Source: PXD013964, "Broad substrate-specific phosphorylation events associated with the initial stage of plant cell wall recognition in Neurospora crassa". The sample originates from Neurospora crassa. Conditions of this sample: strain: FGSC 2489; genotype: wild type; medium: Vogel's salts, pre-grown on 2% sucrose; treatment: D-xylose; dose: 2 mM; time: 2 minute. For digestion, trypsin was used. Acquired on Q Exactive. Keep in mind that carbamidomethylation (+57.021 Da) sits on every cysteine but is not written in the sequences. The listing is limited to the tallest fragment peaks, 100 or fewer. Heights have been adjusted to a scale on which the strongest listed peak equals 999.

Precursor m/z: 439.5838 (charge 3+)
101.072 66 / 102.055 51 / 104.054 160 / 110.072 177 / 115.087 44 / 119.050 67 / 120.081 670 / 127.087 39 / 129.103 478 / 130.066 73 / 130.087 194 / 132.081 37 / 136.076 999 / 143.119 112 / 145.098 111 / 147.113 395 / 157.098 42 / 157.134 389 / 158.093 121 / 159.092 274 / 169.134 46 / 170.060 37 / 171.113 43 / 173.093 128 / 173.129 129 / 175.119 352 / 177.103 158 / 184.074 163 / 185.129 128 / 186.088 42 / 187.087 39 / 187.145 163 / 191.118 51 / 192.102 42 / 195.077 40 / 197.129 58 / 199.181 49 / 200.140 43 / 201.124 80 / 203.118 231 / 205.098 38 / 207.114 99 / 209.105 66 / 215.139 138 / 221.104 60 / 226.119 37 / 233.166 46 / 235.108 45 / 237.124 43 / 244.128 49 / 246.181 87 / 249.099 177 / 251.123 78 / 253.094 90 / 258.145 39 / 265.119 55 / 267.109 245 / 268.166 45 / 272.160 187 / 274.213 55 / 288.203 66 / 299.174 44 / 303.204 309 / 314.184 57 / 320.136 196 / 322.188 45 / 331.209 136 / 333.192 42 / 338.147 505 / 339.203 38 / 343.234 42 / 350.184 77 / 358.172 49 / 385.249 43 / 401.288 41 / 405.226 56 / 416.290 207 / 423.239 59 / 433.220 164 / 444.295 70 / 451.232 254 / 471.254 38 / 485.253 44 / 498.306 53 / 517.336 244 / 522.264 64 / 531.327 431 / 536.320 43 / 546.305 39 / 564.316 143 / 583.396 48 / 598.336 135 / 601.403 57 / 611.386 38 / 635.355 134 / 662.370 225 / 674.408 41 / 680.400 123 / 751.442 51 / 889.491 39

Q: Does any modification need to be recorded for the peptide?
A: No, there is none to report.

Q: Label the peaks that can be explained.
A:
y1: 175.119
y3: 331.209
y4: 444.295
y5: 531.327
y6: 662.370
y8: 889.491
b2: 185.129
y1-NH3: 158.093
y3-NH3: 314.184
b3-H2O: 268.166
b4-H2O: 339.203
a2: 157.134
imm(M): 104.054

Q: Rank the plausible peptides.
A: AITAANIMSLGVR (0.99)

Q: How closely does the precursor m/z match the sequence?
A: Using the theoretical m/z of 439.5833, one obtains an error of +1.0 ppm.

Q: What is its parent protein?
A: Proteasome subunit alpha type 6 (pca-1, Q7S051), residues 29 to 41.

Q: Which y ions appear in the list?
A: y1, y3, y4, y5, y6 and y8.

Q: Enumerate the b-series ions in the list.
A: b2.